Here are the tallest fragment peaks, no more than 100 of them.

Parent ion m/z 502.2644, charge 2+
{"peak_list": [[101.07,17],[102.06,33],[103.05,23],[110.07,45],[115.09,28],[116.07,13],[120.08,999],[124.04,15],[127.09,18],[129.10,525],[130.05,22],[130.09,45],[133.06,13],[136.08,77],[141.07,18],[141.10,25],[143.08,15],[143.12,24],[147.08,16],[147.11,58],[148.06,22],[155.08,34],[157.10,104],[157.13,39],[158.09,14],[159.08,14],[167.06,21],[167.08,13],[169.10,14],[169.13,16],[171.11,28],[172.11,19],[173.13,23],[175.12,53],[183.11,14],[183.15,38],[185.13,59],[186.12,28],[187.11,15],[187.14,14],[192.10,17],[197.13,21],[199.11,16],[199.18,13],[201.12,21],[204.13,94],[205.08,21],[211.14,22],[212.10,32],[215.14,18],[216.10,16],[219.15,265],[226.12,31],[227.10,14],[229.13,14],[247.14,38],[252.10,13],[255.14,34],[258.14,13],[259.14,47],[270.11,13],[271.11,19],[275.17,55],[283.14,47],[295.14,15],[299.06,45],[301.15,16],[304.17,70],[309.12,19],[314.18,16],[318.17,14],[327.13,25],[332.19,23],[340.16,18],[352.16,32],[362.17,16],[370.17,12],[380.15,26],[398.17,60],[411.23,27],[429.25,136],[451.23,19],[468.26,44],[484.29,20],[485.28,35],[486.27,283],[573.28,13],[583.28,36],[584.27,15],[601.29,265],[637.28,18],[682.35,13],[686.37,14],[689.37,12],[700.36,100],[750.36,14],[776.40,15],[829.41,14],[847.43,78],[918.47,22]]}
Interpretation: GVFVDGPGAGK 99%
Modifications: none
Elemental formula: C45H70N12O14
Theoretical neutral mass: 1002.5134 Da
Error: +0.8 ppm
Cleavages seen: 9 of 10
Precursor neutral mass: 1002.514 Da
Cleavage: one end was not made by the enzyme
Fragment ions: 120.08 [Imm-F], 127.09 [int GP-CO], 129.10 [a2], 130.09 [y1-NH3], 147.11 [y1], 155.08 [int GP], 157.10 [b2], 186.12 [y2-H2O], 187.11 [y2-NH3], 204.13 [y2], 212.10 [int GPG], 219.15 [int VF-CO], 226.12 [int PGA], 247.14 [int VF], 258.14 [y3-NH3], 270.11 [int DGP], 275.17 [y3], 283.14 [int GPGA], 301.15 [y7²⁺], 304.17 [b3], 314.18 [y4-H2O], 327.13 [int DGPG], 332.19 [y4], 362.17 [int FVD], 429.25 [y5], 486.27 [y6], 583.28 [y7-H2O], 584.27 [y7-NH3], 601.29 [y7], 682.35 [y8-H2O], 700.36 [y8], 829.41 [y9-H2O], 847.43 [y9]

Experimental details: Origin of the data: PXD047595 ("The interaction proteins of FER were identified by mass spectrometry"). Species sampled: Arabidopsis thaliana. Enzyme used for proteolysis: trypsin. MS2 spectra: HCD, acquired on Q Exactive Plus.